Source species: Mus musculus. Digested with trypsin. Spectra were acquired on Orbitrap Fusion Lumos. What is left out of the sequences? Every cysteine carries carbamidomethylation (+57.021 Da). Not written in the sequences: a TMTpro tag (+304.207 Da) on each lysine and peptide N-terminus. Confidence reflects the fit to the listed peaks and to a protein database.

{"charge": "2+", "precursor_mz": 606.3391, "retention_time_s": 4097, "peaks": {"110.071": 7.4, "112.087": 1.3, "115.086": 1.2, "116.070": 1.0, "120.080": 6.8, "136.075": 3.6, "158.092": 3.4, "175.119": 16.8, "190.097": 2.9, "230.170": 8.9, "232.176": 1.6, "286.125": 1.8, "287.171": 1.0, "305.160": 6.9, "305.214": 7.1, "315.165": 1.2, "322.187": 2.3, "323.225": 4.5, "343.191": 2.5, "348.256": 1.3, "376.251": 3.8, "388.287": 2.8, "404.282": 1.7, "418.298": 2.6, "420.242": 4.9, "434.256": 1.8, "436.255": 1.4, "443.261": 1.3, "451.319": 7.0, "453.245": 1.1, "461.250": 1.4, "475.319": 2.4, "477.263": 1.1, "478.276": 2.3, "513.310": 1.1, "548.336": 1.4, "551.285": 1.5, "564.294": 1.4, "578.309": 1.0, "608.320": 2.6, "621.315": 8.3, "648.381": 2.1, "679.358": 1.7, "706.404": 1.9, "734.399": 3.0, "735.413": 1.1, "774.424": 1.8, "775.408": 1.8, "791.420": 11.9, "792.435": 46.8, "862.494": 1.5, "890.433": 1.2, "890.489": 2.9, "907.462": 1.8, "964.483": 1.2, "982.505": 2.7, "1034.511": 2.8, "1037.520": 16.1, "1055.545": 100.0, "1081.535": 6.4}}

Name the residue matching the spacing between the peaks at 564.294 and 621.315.
The interval measures 57.021 and matches glycine (G), residue mass 57.021.

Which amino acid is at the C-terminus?
Arginine, written R.

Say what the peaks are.
immonium R-NH3 at 112.087; immonium F at 120.080; y1-NH3 at 158.092; y1 at 175.119; y2-NH3 at 305.160; whole tag at 305.214; internal GSGI at 315.165; y2 at 322.187; b1 at 420.242; y4-NH3 at 461.250; b2 at 477.263; y4 at 478.276; b3 at 564.294; b4 at 621.315; y6 at 648.381; a5 at 706.404; b5 at 734.399; y7 at 735.413; y8-H2O at 774.424; y8-NH3 at 775.408; b6 at 791.420; y8 at 792.435; a7 at 862.494; b7 at 890.489

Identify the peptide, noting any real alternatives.
1. DGSGIGVFR (99%)

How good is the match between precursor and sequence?
+0.5 ppm, based on a calculated m/z of 606.3388.